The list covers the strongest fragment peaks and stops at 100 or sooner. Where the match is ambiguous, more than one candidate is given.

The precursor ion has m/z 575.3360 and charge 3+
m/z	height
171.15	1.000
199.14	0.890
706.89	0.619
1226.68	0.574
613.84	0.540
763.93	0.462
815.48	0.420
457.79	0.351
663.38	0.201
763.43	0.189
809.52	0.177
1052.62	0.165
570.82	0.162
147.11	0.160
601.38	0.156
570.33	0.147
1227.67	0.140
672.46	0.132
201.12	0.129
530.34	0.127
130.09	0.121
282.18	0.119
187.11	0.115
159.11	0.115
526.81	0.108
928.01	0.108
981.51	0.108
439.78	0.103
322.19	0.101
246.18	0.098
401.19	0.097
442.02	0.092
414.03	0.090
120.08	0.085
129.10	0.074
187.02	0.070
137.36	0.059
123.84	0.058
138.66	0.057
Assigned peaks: 129.10 (y_1-H2O); 130.09 (y_1-NH3); 147.11 (y_1); 159.11 (int SV-CO); 171.15 (a_2); 187.11 (int SV); 199.14 (b_2); 201.12 (int LS); 246.18 (y_2); 526.81 (y_10 2+); 570.33 (y_11 2+); 570.82 (y_11 2+ 13C); 613.84 (y_12 2+); 663.38 (y_13 2+); 672.46 (y_6); 706.89 (y_14 2+); 763.43 (y_15 2+); 809.52 (y_7); 1052.62 (y_10); 1226.68 (y_12)
Call: VVLSVSSGGQ[Deamidated]HTVLLVK
Conf.: 99%
Modified residues: deamidation on Q10 | Elemental formula: C77H134N20O24 | Calculated mass: 1722.9880 Da | Bonds covered: 10 of 16 | Organism: Homo sapiens | Precursor neutral mass: 1722.986 Da | Stretches of unproven order: G8-Q10, T12-L15

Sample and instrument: Sampled organism(s): Homo sapiens. Sample conditions: run type: fraction series; strain: HEK293; material: cells; dose: 250 µg peptide; fraction: 06. For digestion, trypsin was used. Fragmentation | HCD.